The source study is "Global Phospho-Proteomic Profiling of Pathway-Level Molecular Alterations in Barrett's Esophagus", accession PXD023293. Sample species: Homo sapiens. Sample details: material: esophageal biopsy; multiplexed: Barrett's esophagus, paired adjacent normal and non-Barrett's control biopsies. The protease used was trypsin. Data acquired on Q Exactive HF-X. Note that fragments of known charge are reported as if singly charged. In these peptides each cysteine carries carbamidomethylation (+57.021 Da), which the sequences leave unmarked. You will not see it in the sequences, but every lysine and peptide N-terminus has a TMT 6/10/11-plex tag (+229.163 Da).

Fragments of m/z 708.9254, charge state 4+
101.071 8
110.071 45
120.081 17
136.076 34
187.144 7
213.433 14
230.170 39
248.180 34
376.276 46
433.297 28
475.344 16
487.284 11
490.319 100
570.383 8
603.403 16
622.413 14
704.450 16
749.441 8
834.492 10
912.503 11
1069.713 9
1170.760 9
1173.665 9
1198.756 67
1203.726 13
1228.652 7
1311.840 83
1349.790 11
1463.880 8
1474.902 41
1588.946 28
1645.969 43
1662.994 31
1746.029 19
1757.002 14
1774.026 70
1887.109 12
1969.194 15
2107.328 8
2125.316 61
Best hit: VKVGLNELYNGQILETIGGK (high, 99%)
Calculated mass: 2831.6729 Da; Intensity explained: 66%; Cleavages seen: 13 of 19
Fragment annotation: immonium Q (101.07) | immonium Y (136.08) | tag ion (230.17) | y1 (376.28) | y2 (433.30) | y3 (490.32) | y4 (603.40) | y5 (704.45) | b6 (1069.71) | a7 (1170.76) | b7 (1198.76) | b8 (1311.84) | b9 (1474.90) | b10 (1588.95) | b11 (1645.97) | a12 (1746.03) | b12-NH3 (1757.00) | b12 (1774.03) | b13 (1887.11)